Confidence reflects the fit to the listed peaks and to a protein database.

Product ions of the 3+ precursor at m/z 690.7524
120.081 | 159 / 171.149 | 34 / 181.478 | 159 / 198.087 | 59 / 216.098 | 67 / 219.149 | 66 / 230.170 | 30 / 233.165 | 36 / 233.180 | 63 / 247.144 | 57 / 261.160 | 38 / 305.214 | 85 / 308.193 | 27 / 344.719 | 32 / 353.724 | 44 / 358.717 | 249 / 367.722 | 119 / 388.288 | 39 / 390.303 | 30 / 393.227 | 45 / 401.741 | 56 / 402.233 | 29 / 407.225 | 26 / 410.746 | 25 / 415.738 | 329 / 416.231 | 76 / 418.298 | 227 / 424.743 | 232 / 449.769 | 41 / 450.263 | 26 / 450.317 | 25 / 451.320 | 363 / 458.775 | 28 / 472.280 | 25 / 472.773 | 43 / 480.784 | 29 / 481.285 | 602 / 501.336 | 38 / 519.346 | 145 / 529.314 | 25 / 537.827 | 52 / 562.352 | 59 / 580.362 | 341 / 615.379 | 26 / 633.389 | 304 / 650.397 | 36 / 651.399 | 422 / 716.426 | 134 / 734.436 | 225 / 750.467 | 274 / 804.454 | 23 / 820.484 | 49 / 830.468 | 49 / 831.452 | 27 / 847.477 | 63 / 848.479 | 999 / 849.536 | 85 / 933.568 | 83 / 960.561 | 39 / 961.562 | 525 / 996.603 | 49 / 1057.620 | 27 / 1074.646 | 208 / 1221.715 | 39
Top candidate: (+304.21)-LTNTNLLFVVAEK(+304.21) (confidence 99%)
PTMs: a TMTpro tag on the N-terminus and a TMTpro tag on K13; Calculated monoisotopic mass: 2069.2382 Da; Error: -1.4 ppm; Intensity explained: 66%; Bonds covered: 12 of 12; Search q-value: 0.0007; Residues whose order the peaks leave open: none
Fragment assignments:
* 120.081 = imm(F)
* 198.087 = internal-TN-H2O
* 216.098 = internal-TN
* 219.149 = internal-FV-CO
* 233.165 = internal-LF-CO
* 247.144 = internal-FV
* 261.160 = internal-LF
* 305.214 = cleaved tag
* 390.303 = a1
* 418.298 = b1
* 451.320 = y1
* 501.336 = b2-H2O
* 519.346 = b2
* 562.352 = y2-H2O
* 580.362 = y2
* 615.379 = b3-H2O
* 633.389 = b3
* 651.399 = y3
* 716.426 = b4-H2O
* 734.436 = b4
* 750.467 = y4
* 820.484 = a5
* 830.468 = b5-H2O
* 831.452 = b5-NH3
* 848.479 = b5
* 849.536 = y5
* 933.568 = a6
* 961.562 = b6
* 996.603 = y6
* 1057.620 = b7-NH3
* 1074.646 = b7
* 1221.715 = b8

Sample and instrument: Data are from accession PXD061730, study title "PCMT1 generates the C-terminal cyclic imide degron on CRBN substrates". The study's record names Homo sapiens and Mus musculus. Sample conditions: run type: fraction series; material: hippocampus; tmt channels: wild type and Crbn knockout mice (4 each); fraction: 7. Proteins were cut into peptides with trypsin. How were the spectra acquired? On Orbitrap Eclipse, using HCD.